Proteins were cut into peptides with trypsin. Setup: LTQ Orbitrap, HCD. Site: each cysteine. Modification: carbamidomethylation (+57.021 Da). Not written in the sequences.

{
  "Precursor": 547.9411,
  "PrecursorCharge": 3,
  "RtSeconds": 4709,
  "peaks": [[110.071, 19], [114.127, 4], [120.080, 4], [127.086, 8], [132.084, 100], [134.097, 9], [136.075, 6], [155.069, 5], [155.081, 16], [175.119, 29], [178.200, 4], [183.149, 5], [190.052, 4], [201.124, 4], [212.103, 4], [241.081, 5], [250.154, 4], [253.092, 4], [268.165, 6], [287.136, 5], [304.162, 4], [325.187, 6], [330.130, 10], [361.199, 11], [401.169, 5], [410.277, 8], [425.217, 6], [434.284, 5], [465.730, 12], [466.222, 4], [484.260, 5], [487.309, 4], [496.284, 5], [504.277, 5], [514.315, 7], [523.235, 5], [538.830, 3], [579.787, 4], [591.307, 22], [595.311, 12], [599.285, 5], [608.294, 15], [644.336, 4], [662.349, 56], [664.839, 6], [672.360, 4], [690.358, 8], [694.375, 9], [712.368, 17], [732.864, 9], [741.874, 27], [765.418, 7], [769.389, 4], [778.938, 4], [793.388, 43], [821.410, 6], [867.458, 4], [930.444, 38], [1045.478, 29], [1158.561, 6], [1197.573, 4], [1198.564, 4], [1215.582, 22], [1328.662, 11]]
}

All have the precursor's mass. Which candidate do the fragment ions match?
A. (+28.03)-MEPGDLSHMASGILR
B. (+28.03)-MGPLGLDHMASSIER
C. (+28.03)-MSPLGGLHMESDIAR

The answer is (+28.03)-MGPLGLDHMASSIER, option B. b and y ions matched: 2 for A, 20 for B and 2 for C.

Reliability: 90%
What each peak is:
| m/z | ion |
|---|---|
| 175.119 | y1 |
| 304.162 | y2 |
| 504.277 | y4 |
| 591.307 | y5 |
| 662.349 | y6 |
| 793.388 | y7 |
| 930.444 | y8 |
| 465.730 | y8++ |
| 1045.478 | y9 |
| 523.235 | y9++ |
| 1158.561 | y10 |
| 579.787 | y10++ |
| 1215.582 | y11 |
| 608.294 | y11++ |
| 1328.662 | y12 |
| 664.839 | y12++ |
| 741.874 | y14++ |
| 484.260 | b5 |
| 712.368 | b7 |
| 425.217 | b8++ |
| 287.136 | y2-NH3 |
| 644.336 | y6-H2O |
| 1197.573 | y11-H2O |
| 1198.564 | y11-NH3 |
| 599.285 | y11-H2O++ |
| 732.864 | y14-H2O++ |
| 132.084 | a1 |
| 821.410 | parent++ |
| 127.086 | internal GP-CO |
| 155.081 | internal GP |
| 201.124 | internal SI |
| 253.092 | internal DH |
| 268.165 | internal GPL |
| 325.187 | internal GPLG |
| 110.071 | H immonium |